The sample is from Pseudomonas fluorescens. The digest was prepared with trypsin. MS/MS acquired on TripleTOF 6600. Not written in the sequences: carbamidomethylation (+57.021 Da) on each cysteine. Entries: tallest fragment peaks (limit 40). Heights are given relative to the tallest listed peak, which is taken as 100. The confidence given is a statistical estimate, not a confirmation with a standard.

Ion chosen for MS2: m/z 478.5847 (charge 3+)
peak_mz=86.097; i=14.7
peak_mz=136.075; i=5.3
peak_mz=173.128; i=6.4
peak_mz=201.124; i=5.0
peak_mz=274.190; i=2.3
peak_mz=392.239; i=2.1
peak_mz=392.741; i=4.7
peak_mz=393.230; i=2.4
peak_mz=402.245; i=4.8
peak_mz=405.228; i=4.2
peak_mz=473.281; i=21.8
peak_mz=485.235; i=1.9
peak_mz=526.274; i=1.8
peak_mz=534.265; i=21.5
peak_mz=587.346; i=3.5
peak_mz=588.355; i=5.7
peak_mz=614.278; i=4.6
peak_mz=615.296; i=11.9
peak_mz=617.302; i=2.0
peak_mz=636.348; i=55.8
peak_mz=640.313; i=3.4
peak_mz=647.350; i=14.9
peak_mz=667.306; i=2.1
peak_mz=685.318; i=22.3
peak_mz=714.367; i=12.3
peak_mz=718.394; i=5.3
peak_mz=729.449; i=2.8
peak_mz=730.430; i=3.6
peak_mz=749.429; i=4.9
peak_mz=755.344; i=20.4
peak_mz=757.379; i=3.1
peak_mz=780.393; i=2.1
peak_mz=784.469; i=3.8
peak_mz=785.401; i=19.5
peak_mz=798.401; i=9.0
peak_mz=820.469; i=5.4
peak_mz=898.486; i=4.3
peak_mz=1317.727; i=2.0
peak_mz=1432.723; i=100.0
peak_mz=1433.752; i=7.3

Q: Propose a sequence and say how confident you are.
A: {"ADGQIEALYAQVR": 0.99}

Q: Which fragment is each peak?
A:
636.348,y5
685.318,b7
473.281,y4
86.097,immonium L/I
798.401,b8
820.469,y7
136.075,immonium Y
749.429,y6
402.245,y3
614.278,b6
274.190,y2
667.306,b7-H2O
780.393,b8-H2O
485.235,b5
Probably mixed in: KLDEEVALEMVR [z=3] - y3 405.228, b5 615.296, y5 647.350, b6 714.367, y6 718.394, b7 785.401, b8 898.486